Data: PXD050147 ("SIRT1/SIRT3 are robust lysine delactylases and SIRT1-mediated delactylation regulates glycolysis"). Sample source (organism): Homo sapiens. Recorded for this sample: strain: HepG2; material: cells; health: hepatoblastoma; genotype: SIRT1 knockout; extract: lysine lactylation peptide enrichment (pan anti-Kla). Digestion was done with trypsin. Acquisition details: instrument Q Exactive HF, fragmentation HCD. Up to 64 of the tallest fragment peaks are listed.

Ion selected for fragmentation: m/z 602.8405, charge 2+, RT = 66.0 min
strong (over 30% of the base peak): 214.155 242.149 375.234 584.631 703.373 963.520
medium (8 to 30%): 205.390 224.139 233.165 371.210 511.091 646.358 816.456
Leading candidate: QIFLGGVDK(lac)R [75%]
Neutral mass: 1203.666 Da
Fragment annotation: y2 +K(lac)R at 375.234; y5 +GVD at 646.358; y6 +G at 703.373; y7 +L at 816.456; y8 +F at 963.520; b2 +QI at 242.149; b2-H2O at 224.139; b3-H2O at 371.210; a2 at 214.155